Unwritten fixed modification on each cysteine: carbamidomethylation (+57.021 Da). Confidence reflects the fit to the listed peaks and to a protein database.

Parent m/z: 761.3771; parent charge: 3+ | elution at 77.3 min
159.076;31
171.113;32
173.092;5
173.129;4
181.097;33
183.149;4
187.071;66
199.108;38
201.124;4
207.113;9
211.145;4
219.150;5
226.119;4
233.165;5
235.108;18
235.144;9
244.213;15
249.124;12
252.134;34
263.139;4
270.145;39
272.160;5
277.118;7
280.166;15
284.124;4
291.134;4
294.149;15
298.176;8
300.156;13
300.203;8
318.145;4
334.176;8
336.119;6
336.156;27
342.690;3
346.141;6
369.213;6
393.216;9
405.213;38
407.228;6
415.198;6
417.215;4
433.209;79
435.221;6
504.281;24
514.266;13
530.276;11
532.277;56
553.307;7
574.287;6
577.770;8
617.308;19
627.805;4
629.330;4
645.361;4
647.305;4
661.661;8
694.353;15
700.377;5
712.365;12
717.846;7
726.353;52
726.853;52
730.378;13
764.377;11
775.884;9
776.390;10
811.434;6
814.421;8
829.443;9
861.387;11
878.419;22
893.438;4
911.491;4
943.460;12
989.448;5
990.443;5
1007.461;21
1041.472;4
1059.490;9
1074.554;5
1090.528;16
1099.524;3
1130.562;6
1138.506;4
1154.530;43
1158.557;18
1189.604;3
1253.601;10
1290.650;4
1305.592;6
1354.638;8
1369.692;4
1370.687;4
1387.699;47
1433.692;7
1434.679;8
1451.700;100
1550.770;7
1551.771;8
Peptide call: GEIPTAYVPTVFENFSHVM[Oxidation]K
Confidence: 99%
PTMs: oxidation on M19
Bonds covered: 15 of 19
Neutral mass: 2281.109 Da
Annotation: a2 159.076; b2 187.071; internal-PTA-18 252.134; internal-PTA 270.145; a3 272.160; y2-17 277.118; internal-VPT-18 280.166; y2 294.149; internal-VPT 298.176; b3 300.156; internal-TAY-18 318.145; internal-AYV 334.176; internal-TAY 336.156; y3 393.216; internal-PTAY 433.209; internal-TAYV 435.221; y4 530.276; internal-PTAYV 532.277; y5-64 553.307; internal-PTVFE 574.287; y9(2+) 577.770; y5 617.308; internal-PTAYVP 629.330; y17(3+) 661.661; y12-64(2+) 694.353; y6-64 700.377; y12-17(2+) 717.846; y12(2+) 726.353; y12(2+) isotope 726.853; y6 764.377; y13(2+) 775.884; y13(2+) isotope 776.390; y7-64 814.421; y7-17 861.387; y7 878.419; y16(2+) 943.460; y8-18 989.448; y8-17 990.443; y8 1007.461; y9-64 1090.528; y9 1154.530; y10-64 1189.604; y10 1253.601; y11-64 1290.650; y11 1354.638; y12-64 1387.699; y12-18 1433.692; y12-17 1434.679; y12 1451.700; y13 1550.770; y13 isotope 1551.771

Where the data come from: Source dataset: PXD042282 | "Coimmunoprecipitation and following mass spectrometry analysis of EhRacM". organism=Entamoeba histolytica HM-1:IMSS. Sample conditions: strain: HM-1:IMSS; material: trophozoites; genotype: HA-EhRacM overexpression; treatment: DSP crosslinking; medium: BIS medium; extract: anti-HA co-immunoprecipitation eluate. Peptides were produced with trypsin as the protease. The instrument in this experiment was Orbitrap Fusion Lumos.